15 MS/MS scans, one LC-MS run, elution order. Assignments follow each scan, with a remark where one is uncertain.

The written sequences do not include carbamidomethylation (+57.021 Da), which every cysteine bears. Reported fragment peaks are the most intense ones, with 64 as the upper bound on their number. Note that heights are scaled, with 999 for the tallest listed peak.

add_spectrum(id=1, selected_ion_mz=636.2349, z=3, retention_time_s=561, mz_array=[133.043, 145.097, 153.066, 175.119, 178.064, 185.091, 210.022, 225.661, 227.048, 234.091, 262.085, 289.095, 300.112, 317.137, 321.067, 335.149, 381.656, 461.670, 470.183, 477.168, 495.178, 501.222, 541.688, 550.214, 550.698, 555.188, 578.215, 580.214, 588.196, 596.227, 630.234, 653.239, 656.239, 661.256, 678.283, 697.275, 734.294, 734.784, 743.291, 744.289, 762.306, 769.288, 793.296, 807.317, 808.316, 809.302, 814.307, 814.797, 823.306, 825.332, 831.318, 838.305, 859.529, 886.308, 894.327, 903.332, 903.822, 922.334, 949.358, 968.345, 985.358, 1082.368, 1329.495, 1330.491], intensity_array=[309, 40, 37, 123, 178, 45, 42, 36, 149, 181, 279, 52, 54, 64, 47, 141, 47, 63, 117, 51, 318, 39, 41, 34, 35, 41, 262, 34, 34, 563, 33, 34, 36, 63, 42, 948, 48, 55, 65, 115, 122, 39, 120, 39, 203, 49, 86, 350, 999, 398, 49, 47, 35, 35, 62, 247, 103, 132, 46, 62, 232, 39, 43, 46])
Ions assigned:
175.119 → y1+
335.149 → y2+
495.178 → y3+
596.227 → y4+
697.275 → y5+
825.332 → y6+
985.358 → y7+
1329.495 → y10+
743.291 → y11++
823.306 → y12++
903.332 → y13++
262.085 → b2+
578.215 → b4+
762.306 → b6+
381.656 → b6++
922.334 → b7+
461.670 → b7++
1082.368 → b8+
541.688 → b8++
656.239 → b10++
317.137 → y2-H2O+
477.168 → y3-H2O+
807.317 → y6-H2O+
808.316 → y6-NH3+
968.345 → y7-NH3+
734.294 → y11-H2O++
734.784 → y11-NH3++
814.307 → y12-H2O++
814.797 → y12-NH3++
894.327 → y13-H2O++
744.289 → b6-H2O+
234.091 → a2+
630.234 → p-H2O+++
185.091 → int. PS
289.095 → int. CQ
321.067 → int. CC
501.222 → int. CRPS
133.043 → imm. C(cam)
1330.491 → y10+ M+1
Candidate: TCCRPSCCQTTCCR
Probability correct: 99%
Molecular formula: C67H115N27O26S6; Theoretical neutral mass: 1905.6831 Da; Mass error: -0.1 ppm; Peptide ends: one end was not made by the enzyme

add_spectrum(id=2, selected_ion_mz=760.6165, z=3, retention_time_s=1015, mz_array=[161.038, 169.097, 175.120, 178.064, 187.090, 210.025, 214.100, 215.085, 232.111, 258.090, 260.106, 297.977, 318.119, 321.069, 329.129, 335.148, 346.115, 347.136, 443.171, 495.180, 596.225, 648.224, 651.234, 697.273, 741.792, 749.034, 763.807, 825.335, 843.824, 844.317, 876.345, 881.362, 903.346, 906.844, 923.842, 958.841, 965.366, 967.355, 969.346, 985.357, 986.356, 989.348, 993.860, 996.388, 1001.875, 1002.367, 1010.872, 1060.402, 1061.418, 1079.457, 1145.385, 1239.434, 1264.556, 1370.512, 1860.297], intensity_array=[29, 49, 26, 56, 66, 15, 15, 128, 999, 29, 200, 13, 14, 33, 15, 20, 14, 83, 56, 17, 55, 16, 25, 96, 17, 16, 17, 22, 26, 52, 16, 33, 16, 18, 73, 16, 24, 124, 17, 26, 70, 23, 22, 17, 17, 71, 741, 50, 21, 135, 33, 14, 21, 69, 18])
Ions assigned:
175.120 → y1+
335.148 → y2+
495.180 → y3+
596.225 → y4+
697.273 → y5+
825.335 → y6+
985.357 → y7+
1145.385 → y8+
1370.512 → y10+
763.807 → y11++
843.824 → y12++
923.842 → y13++
967.355 → y14++
1010.872 → y15++
1060.402 → y16++
260.106 → b2+
347.136 → b3+
318.119 → y2-NH3+
958.841 → y14-NH3++
1001.875 → y15-H2O++
1002.367 → y15-NH3++
329.129 → b3-H2O+
232.111 → a2+
321.069 → int. CC
Candidate: CVSSCCRPQCCQTTCCR
Probability correct: 99%
Molecular formula: C81H138N32O31S7; Theoretical neutral mass: 2278.8251 Da; Mass error: +1.1 ppm; Protein's organism: Homo sapiens; Peptide ends: one end was not made by the enzyme

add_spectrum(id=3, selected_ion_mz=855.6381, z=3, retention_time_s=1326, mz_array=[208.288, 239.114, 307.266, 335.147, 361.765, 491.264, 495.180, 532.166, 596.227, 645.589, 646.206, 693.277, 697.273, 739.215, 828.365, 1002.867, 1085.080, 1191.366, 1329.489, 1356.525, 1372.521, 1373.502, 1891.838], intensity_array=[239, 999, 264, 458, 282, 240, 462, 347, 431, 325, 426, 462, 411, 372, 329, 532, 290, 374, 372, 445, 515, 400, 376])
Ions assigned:
335.147 → y2+
495.180 → y3+
596.227 → y4+
697.273 → y5+
1002.867 → y15++
239.114 → b2+
646.206 → b5+
532.166 → b8++
Candidate: THCCSPCCQ[Deamidated]PTCCRTTCCR selected as M+2
Probability correct: 85%
Molecular formula: C92H151N35O35S8; Theoretical neutral mass: 2561.8878 Da

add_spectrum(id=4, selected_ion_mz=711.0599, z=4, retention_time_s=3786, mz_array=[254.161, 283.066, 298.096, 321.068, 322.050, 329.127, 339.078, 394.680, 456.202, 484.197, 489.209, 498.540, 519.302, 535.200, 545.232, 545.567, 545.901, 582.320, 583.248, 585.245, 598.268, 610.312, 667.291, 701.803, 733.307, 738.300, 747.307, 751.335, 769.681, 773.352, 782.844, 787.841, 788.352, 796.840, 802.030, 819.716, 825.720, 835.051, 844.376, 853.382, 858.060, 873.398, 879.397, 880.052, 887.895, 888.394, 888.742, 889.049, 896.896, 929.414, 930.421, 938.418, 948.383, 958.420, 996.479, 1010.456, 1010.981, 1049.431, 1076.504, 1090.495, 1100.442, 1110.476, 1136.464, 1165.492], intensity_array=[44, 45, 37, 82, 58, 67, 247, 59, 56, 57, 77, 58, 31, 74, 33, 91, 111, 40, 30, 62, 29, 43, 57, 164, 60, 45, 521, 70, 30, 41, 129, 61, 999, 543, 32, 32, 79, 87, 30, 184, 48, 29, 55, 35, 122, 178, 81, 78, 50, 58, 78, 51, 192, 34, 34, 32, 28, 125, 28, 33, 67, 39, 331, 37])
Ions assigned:
339.078 → y2+
535.200 → y4+
788.352 → y6+
394.680 → y6++
948.383 → y7+
1049.431 → y8+
1136.464 → y9+
484.197 → b4+
585.245 → b5+
1165.492 → b9+
583.248 → b9++
667.291 → b11++
747.307 → b12++
498.540 → b12+++
796.840 → b13++
853.382 → b14++
896.896 → b15++
598.268 → b15+++
769.681 → b19+++
802.030 → b20+++
835.051 → b21+++
888.394 → b22+++
321.068 → y2-H2O+
329.127 → b3-H2O+
738.300 → b12-H2O++
787.841 → b13-H2O++
844.376 → b14-H2O++
887.895 → b15-H2O++
938.418 → b16-H2O++
456.202 → a4+
254.161 → int. RP
298.096 → int. CH
610.312 → int. PRPVC
Candidate: VSCHTTCYRPACVISTCPRPVCC
Probability correct: 99%
Molecular formula: C114H185N37O36S6; Theoretical neutral mass: 2840.2107 Da; Mass error: -0.1 ppm; Protein's organism: Homo sapiens; Peptide ends: one end was not made by the enzyme

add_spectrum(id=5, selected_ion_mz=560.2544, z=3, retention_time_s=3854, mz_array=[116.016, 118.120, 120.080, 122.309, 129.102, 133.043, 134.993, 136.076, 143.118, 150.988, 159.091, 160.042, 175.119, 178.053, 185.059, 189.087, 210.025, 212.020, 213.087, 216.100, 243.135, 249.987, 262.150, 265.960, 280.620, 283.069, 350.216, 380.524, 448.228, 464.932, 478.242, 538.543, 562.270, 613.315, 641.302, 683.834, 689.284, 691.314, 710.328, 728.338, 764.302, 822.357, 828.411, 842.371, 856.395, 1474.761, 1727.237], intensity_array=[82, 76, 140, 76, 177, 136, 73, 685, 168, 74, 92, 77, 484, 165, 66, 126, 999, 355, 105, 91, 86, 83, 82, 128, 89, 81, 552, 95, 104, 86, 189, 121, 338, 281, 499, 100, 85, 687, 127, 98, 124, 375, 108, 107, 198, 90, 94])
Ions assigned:
175.119 → y1+
262.150 → y2+
448.228 → y3+
562.270 → y4+
691.314 → y5+
822.357 → y6+
478.242 → b4+
641.302 → b5+
728.338 → b6+
856.395 → b7+
710.328 → b6-H2O+
216.100 → int. SQ
120.080 → imm. F
136.076 → imm. Y
159.091 → imm. W
Candidate: RFSSYSQMENWSR selected as M+1
Probability correct: 99%
Molecular formula: C72H104N22O23S; Theoretical neutral mass: 1676.7365 Da; Protein's organism: Homo sapiens

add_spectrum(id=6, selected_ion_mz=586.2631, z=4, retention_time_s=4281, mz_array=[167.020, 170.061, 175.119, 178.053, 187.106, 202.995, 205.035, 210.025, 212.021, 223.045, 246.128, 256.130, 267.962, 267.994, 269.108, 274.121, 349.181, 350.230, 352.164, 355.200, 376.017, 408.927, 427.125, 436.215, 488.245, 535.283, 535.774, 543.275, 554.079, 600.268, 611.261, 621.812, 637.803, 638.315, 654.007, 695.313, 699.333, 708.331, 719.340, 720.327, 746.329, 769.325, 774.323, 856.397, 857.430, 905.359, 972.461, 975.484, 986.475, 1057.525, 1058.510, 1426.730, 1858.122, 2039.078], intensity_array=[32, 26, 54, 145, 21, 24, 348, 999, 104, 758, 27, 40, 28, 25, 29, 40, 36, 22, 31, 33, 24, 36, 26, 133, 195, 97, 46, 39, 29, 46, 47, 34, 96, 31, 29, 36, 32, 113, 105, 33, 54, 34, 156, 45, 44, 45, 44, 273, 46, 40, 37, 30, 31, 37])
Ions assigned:
175.119 → y1+
708.331 → y5+
975.484 → y8+
488.245 → y8++
637.803 → y11++
719.340 → y12++
269.108 → b2+
611.261 → b6+
774.323 → b7+
905.359 → b8+
746.329 → a7+
Candidate: MHAVN[Deamidated]GYMYGNQPGLNMCKR
Probability correct: 85%
Molecular formula: C98H152N30O29S4; Theoretical neutral mass: 2341.0224 Da; Mass error: +0.4 ppm; Protein's organism: Homo sapiens

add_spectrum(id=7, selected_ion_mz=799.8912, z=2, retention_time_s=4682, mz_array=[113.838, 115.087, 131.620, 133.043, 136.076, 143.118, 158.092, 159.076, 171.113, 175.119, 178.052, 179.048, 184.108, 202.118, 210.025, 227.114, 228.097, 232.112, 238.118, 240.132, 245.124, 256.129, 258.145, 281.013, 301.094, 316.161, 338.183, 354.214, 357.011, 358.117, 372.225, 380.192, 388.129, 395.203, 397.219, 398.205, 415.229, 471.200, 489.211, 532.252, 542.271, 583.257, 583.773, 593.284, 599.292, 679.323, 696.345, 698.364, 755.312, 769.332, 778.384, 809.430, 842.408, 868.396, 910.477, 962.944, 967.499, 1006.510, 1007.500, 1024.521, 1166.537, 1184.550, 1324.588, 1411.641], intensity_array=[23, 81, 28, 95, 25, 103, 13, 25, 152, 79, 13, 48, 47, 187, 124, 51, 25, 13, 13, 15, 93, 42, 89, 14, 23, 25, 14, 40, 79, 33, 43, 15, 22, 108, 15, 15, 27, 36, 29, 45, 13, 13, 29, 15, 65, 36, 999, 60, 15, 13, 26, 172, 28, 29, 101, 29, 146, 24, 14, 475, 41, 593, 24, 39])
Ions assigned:
175.119 → y1+
338.183 → y2+
395.203 → y3+
542.271 → y4+
599.292 → y5+
696.345 → y6+
809.430 → y7+
910.477 → y8+
967.499 → y9+
1024.521 → y10+
1184.550 → y11+
171.113 → b2+
258.145 → b3+
415.229 → b4+
158.092 → y1-NH3+
679.323 → y6-NH3+
1006.510 → y10-H2O+
1007.500 → y10-NH3+
1166.537 → y11-H2O+
583.773 → y11-H2O++
1411.641 → y13-NH3+
240.132 → b3-H2O+
397.219 → b4-H2O+
398.205 → b4-NH3+
143.118 → a2+
159.076 → int. AS
227.114 → int. SR[Deamidated]-H2O
245.124 → int. SR[Deamidated]
316.161 → int. ASR[Deamidated]
133.043 → imm. C(cam)
136.076 → imm. Y
Candidate: VASR[Deamidated]CGGTLPGFGYR
Probability correct: 90%
Molecular formula: C69H107N21O21S; Theoretical neutral mass: 1597.7671 Da; Mass error: +0.5 ppm; Protein's organism: Homo sapiens

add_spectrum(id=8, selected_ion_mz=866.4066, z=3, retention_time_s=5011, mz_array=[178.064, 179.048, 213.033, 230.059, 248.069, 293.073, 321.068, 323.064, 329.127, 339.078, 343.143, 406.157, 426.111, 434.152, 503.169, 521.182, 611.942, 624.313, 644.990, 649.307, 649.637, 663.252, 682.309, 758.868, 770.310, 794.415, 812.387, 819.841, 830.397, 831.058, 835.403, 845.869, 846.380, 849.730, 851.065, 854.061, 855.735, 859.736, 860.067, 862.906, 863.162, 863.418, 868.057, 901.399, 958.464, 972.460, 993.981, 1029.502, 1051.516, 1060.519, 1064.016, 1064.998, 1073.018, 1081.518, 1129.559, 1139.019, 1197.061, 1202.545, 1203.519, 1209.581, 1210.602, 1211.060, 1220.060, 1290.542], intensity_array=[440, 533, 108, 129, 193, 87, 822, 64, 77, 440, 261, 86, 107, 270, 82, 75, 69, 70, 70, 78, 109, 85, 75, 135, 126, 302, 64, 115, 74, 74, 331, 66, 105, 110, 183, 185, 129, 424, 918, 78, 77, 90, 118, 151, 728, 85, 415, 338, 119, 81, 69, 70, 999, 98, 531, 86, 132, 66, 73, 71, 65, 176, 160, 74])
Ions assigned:
624.313 → y6+
794.415 → y8+
758.868 → y14++
321.068 → b2+
434.152 → b3+
521.182 → b4+
663.252 → b6+
901.399 → b15++
1139.019 → b20++
958.464 → y17-NH3++
993.981 → y18-NH3++
1029.502 → y19-NH3++
1073.018 → y20-NH3++
1129.559 → y21-NH3++
1209.581 → y22-NH3++
503.169 → b4-H2O+
293.073 → a2+
406.157 → a3+
859.736 → p-H2O+++
860.067 → p-NH3+++
230.059 → int. SC-H2O
248.069 → int. SC
Candidate: CCISAAPYRGVSCYRGLTGFGSR selected as M+2
Probability correct: 90%
Molecular formula: C109H171N35O33S3; Theoretical neutral mass: 2594.1941 Da; Protein's organism: Homo sapiens

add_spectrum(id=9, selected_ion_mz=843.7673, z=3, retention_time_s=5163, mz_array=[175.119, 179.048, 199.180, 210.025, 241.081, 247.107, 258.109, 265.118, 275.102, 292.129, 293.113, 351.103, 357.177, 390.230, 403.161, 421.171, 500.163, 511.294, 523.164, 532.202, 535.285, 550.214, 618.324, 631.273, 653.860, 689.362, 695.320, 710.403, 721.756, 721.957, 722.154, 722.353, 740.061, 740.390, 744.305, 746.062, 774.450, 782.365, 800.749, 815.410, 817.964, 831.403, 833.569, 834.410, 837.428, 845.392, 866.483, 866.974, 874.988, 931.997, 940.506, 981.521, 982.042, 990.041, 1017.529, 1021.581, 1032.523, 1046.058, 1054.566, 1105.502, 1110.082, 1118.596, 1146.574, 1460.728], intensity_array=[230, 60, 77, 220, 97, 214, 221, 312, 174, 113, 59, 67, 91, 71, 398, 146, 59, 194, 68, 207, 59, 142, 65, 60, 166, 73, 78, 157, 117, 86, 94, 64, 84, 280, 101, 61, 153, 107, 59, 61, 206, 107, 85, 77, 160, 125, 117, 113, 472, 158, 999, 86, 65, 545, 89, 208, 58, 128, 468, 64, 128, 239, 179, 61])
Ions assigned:
175.119 → y1+
390.230 → y6++
1021.581 → y8+
511.294 → y8++
653.860 → y11++
710.403 → y12++
774.450 → y13++
817.964 → y14++
874.988 → y15++
940.506 → y16++
990.041 → y17++
1054.566 → y18++
1118.596 → y19++
746.062 → y19+++
293.113 → b2+
421.171 → b3+
550.214 → b4+
866.483 → y15-NH3++
931.997 → y16-NH3++
981.521 → y17-NH3++
1046.058 → y18-NH3++
1110.082 → y19-NH3++
275.102 → b2-H2O+
403.161 → b3-H2O+
532.202 → b4-H2O+
631.273 → b5-H2O+
265.118 → a2+
837.428 → p-H2O+++
258.109 → int. QE
292.129 → int. YQ
357.177 → int. QEV
Candidate: EYQEVMNSKLGLDIEIATYRR selected as M+1
Probability correct: 99%
Molecular formula: C110H178N30O36S; Theoretical neutral mass: 2527.2741 Da

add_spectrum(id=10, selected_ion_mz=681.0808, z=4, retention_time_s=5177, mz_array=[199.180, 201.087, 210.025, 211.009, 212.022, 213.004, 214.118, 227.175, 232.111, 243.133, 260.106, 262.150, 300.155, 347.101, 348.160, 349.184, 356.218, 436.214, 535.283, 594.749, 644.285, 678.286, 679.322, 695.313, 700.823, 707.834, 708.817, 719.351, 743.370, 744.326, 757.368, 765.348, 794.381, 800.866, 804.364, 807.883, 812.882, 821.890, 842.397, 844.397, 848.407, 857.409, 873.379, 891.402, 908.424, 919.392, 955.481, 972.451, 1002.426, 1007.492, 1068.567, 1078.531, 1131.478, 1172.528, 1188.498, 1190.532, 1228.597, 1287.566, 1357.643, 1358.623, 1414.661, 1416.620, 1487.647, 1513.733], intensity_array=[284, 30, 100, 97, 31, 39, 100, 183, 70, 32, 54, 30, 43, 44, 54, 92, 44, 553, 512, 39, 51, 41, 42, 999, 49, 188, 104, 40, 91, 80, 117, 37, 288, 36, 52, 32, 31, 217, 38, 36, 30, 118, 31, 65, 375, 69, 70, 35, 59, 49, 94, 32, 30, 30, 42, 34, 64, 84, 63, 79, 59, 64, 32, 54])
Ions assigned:
262.150 → y2+
349.184 → y3+
436.214 → y4+
535.283 → y5+
695.313 → y6+
348.160 → y6++
794.381 → y7+
908.424 → y8+
1007.492 → y9+
1078.531 → y10+
227.175 → b2+
356.218 → b3+
955.481 → b8+
1068.567 → b9+
1228.597 → b10+
1357.643 → b11+
679.322 → b11++
1414.661 → b12+
707.834 → b12++
1513.733 → b13+
757.368 → b13++
821.890 → b14++
857.409 → b15++
678.286 → y6-NH3+
891.402 → y8-NH3+
812.882 → b14-H2O++
848.407 → b15-H2O++
199.180 → a2+
201.087 → int. EA
214.118 → int. VN
232.111 → int. VC-CO
243.133 → int. LE
260.106 → int. VC
300.155 → int. LEG
347.101 → int. CEG
Candidate: LLEGEEQRLCEGVEAVNVCVSSSR selected as M+1
Probability correct: 99%
Molecular formula: C110H186N34O42S2; Theoretical neutral mass: 2719.2905 Da; Protein's organism: Homo sapiens

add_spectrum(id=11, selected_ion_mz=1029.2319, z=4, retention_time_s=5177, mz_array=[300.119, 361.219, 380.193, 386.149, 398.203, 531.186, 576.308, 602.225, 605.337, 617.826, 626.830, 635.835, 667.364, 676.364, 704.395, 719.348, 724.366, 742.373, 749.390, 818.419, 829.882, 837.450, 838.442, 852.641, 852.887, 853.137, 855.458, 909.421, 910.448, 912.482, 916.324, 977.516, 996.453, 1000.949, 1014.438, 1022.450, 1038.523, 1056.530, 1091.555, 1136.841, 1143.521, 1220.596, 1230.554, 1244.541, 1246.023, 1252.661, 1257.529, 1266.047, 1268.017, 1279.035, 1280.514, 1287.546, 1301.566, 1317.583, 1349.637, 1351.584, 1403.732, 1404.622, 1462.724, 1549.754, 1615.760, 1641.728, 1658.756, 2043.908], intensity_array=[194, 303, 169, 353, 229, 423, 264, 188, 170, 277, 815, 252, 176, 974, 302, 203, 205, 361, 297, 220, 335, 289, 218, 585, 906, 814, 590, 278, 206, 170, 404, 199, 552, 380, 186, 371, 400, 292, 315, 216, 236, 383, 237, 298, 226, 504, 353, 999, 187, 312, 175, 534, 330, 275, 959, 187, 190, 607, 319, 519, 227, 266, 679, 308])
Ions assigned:
361.219 → y3+
742.373 → b8+
855.458 → b9+
912.482 → b10+
1056.530 → b12+
724.366 → b8-H2O+
837.450 → b9-H2O+
1038.523 → b12-H2O+
1252.661 → b14-H2O+
Candidate: QITSGPSAIGGSITVVAPDSCAPCQPRSSSFSCGSSRSVR selected as M+3
Probability correct: 35%
Not ruled out: QITSGPSAIGGSITVVAPDSCAPCQ[Deamidated]PRSSSFSCGSSRSVR selected as M+2 (confidence 25%)
Either deamidation, or the instrument picked a heavier isotope.

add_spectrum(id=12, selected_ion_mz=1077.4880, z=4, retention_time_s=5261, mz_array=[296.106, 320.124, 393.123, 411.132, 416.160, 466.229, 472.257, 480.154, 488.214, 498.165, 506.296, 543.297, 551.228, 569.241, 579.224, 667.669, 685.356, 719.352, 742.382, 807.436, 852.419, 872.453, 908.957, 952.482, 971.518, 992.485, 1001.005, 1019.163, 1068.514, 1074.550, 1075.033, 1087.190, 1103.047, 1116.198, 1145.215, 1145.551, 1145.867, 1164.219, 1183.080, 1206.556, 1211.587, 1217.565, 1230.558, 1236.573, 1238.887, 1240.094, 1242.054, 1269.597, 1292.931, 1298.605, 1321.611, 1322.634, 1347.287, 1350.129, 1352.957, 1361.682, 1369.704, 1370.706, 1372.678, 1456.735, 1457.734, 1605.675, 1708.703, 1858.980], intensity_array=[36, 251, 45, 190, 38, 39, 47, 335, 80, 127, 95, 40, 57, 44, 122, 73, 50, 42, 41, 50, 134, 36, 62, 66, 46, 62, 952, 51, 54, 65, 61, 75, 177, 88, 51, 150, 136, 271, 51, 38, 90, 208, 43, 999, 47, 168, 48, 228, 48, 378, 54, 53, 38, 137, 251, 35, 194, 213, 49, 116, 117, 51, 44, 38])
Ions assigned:
807.436 → y7+
742.382 → y13++
852.419 → y15++
908.957 → y16++
952.482 → y17++
1001.005 → y18++
667.669 → y18+++
1074.550 → y19++
1103.047 → y20++
1183.080 → y21++
1211.587 → y22++
1240.094 → y23++
1321.611 → y24++
1350.129 → y25++
1019.163 → y28+++
1087.190 → y30+++
1116.198 → y31+++
1145.215 → y32+++
1164.219 → y33+++
1217.565 → y34+++
1236.573 → y35+++
1269.597 → y36+++
1298.605 → y37+++
1352.957 → y38+++
411.132 → b3+
498.165 → b4+
1605.675 → b15+
992.485 → y18-NH3++
393.123 → b3-H2O+
480.154 → b4-H2O+
579.224 → b5-H2O+
1145.551 → y32+++ M+1
Candidate: SCYSVGCGSSGFRSLGYGGCGFPSLGYGVGFCRPTYLASR selected as M+3
Probability correct: 99%
Molecular formula: C187H275N53O57S4; Theoretical neutral mass: 4302.9132 Da; Protein's organism: Homo sapiens

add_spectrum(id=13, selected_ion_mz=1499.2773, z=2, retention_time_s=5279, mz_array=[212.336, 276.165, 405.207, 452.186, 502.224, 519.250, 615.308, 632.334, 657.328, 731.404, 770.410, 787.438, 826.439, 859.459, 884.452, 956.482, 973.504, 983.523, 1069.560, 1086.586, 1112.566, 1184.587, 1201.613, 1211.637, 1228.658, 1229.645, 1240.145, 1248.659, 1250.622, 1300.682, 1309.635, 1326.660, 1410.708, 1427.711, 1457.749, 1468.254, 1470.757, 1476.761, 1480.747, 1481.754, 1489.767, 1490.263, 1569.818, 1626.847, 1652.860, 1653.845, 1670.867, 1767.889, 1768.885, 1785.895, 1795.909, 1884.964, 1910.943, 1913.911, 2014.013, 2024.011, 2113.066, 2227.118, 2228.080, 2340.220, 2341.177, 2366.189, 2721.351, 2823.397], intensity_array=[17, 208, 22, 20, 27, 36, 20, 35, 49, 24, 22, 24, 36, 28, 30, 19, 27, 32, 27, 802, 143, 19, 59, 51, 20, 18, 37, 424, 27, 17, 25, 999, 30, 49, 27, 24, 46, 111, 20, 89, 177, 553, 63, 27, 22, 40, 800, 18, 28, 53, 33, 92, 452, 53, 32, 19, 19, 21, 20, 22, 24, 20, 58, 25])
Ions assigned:
276.165 → y2+
405.207 → y3+
519.250 → y4+
632.334 → y5+
731.404 → y6+
859.459 → y7+
973.504 → y8+
1086.586 → y9+
1201.613 → y10+
1300.682 → y11+
1569.818 → y14+
1670.867 → y15+
1785.895 → y16+
1884.964 → y17+
2014.013 → y18+
2113.066 → y19+
2227.118 → y20+
2340.220 → y21+
1248.659 → y22++
657.328 → b6+
770.410 → b7+
884.452 → b8+
983.523 → b9+
1112.566 → b10+
1211.637 → b11+
1326.660 → b12+
1427.711 → b13+
1795.909 → b17+
1910.943 → b18+
2024.011 → b19+
2721.351 → b25+
502.224 → y4-NH3+
615.308 → y5-NH3+
956.482 → y8-NH3+
1184.587 → y10-NH3+
1481.754 → y13-NH3+
1652.860 → y15-H2O+
1653.845 → y15-NH3+
1767.889 → y16-H2O+
1768.885 → y16-NH3+
1240.145 → y22-NH3++
1309.635 → b12-NH3+
1480.747 → b14-H2O+
1489.767 → p-H2O++
1490.263 → p-NH3++
Candidate: SQLGDRLNVEVDTAPTVDLNQVLNETR selected as M+1
Probability correct: 99%
Molecular formula: C125H210N38O47; Theoretical neutral mass: 2995.5211 Da; Protein's organism: Homo sapiens

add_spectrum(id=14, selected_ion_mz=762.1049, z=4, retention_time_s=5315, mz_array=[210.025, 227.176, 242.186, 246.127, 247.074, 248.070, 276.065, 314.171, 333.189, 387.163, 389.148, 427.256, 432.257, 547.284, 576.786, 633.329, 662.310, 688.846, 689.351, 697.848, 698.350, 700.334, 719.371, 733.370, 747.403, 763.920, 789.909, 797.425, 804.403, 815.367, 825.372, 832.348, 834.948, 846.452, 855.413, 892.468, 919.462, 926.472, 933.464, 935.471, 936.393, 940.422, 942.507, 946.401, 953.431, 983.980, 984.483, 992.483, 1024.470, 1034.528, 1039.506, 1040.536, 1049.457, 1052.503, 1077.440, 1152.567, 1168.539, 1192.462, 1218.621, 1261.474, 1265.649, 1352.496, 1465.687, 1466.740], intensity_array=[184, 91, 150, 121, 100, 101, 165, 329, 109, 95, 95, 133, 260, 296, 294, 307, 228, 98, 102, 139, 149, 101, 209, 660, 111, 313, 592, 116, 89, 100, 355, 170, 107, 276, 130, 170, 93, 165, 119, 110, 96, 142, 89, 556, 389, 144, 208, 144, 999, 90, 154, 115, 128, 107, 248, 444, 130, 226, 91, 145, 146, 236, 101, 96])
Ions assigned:
333.189 → y3+
432.257 → y4+
547.284 → y5+
662.310 → y6+
825.372 → y7+
953.431 → y8+
1024.470 → y9+
1152.567 → y10+
576.786 → y10++
1265.649 → y11+
633.329 → y11++
697.848 → y12++
733.370 → y13++
789.909 → y14++
846.452 → y15++
926.472 → y16++
983.980 → y17++
247.074 → b2+
946.401 → b8+
1077.440 → b9+
1192.462 → b10+
1352.496 → b11+
688.846 → y12-H2O++
227.176 → int. II
242.186 → int. IK
248.070 → int. DC-CO
276.065 → int. DC
314.171 → int. IAE
389.148 → int. DCI
427.256 → int. IIAE
689.351 → y12-H2O++ M+1
698.350 → y12++ M+1
984.483 → y17++ M+1
Candidate: MDNSRDLNMDCIIAEIKAQYDDVASR selected as M+2
Probability correct: 99%
Molecular formula: C124H203N37O46S3; Theoretical neutral mass: 3042.3845 Da; Protein's organism: Homo sapiens

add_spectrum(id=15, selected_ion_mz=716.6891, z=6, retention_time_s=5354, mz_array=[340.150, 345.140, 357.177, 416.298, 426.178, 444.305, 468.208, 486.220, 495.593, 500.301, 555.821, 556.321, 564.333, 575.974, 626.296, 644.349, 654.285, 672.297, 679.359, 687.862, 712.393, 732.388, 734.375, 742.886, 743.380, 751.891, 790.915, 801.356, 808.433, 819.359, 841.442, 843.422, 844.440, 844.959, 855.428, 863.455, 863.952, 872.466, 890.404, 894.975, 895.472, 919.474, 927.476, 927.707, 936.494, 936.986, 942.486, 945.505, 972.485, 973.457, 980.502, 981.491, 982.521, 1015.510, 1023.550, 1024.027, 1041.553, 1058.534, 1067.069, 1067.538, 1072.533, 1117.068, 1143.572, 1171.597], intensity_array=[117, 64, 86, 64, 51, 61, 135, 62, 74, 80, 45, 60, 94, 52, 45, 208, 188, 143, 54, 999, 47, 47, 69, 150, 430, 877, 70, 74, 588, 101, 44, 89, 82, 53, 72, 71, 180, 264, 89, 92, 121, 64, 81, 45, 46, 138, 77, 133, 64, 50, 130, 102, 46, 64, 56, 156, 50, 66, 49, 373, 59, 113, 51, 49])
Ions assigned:
444.305 → y3+
500.301 → y8++
564.333 → y9++
644.349 → y10++
687.862 → y11++
751.891 → y12++
808.433 → y13++
872.466 → y14++
936.986 → y15++
980.502 → y16++
1024.027 → y17++
1067.538 → y18++
1117.068 → y19++
863.455 → y22+++
486.220 → b4+
672.297 → b5+
819.359 → b6+
890.404 → b7+
556.321 → y4-NH3+
555.821 → y9-NH3++
679.359 → y11-NH3++
742.886 → y12-H2O++
743.380 → y12-NH3++
863.952 → y14-NH3++
1015.510 → y17-NH3++
1058.534 → y18-H2O++
340.150 → b3-H2O+
468.208 → b4-H2O+
654.285 → b5-H2O+
801.356 → b6-H2O+
973.457 → b8-H2O+
345.140 → int. SEQ
357.177 → int. VEQ
Candidate: EVEQWFATQTEELN[Deamidated]KQVVSSSEQLQSCQAEIIELRR selected as M+1
Probability correct: 55%
Not ruled out: EVEQWFATQTEELNKQ[Deamidated]VVSSSEQLQSCQAEIIELRR selected as M+1 (confidence 15%); EVEQWFATQ[Deamidated]TEELNKQVVSSSEQLQSCQAEIIELRR selected as M+1 (confidence 15%); EVEQWFATQTEELNKQVVSSSEQLQSCQAEIIELRR selected as M+2 (confidence 5%)
Either deamidation, or the instrument picked a heavier isotope.
Protein's organism: Homo sapiens

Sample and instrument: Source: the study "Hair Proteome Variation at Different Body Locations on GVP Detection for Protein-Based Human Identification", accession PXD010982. Sample origin: Homo sapiens. Recorded for this sample: material: hair. Proteins were subjected to digestion with trypsin. The measurements used Q Exactive as the mass spectrometer and HCD for fragmentation.